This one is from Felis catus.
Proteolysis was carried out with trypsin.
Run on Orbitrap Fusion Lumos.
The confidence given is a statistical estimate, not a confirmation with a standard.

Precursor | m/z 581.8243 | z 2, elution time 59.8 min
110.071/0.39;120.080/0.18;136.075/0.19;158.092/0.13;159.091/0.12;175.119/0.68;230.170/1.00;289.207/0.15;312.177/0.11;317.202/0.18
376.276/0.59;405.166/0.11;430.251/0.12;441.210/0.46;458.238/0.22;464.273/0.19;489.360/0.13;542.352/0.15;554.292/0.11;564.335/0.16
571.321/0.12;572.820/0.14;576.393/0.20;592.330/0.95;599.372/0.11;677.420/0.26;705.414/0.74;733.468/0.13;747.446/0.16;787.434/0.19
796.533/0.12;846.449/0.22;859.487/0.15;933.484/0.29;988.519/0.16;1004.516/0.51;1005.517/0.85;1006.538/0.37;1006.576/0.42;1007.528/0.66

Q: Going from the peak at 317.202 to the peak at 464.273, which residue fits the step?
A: The residue mass of phenylalanine (F) is 147.068, which matches the gap of 147.071.

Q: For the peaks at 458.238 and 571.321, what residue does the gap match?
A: That is a gap of 113.083, so it matches leucine or isoleucine (L/I) (residue mass 113.084).

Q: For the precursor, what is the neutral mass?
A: 1161.634 Da, found by subtracting 1.00728 from the m/z and multiplying the difference by 2.

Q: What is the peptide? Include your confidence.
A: [TMT6plex]-SFQLPGER
P(correct): 0.99
Close rivals: none

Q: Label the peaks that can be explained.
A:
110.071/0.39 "unassigned";120.080/0.18 "imm(F)";136.075/0.19 "unassigned";158.092/0.13 "y1-NH3";159.091/0.12 "unassigned";175.119/0.68 "y1";230.170/1.00 "tag ion";289.207/0.15 "a1";312.177/0.11 "unassigned";317.202/0.18 "b1"
376.276/0.59 "unassigned";405.166/0.11 "unassigned";430.251/0.12 "unassigned";441.210/0.46 "y4-NH3";458.238/0.22 "y4";464.273/0.19 "b2";489.360/0.13 "unassigned";542.352/0.15 "unassigned";554.292/0.11 "y5-NH3";564.335/0.16 "a3"
571.321/0.12 "y5";572.820/0.14 "precursor-H2O^2+";576.393/0.20 "unassigned";592.330/0.95 "b3";599.372/0.11 "unassigned";677.420/0.26 "a4";705.414/0.74 "b4";733.468/0.13 "unassigned";747.446/0.16 "unassigned";787.434/0.19 "unassigned"
796.533/0.12 "unassigned";846.449/0.22 "y7";859.487/0.15 "b6";933.484/0.29 "unassigned";988.519/0.16 "unassigned";1004.516/0.51 "unassigned";1005.517/0.85 "unassigned";1006.538/0.37 "unassigned";1006.576/0.42 "unassigned";1007.528/0.66 "unassigned"

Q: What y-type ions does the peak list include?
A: y1, y4, y5 and y7.

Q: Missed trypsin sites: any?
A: The peptide contains none.

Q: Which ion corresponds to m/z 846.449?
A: What appears at m/z 846.449 is y7, namely the last 7 residues (FQLPGER), charge 1+.

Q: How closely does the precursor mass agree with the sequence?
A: Calculated m/z 581.8245 implies an error of -0.4 ppm.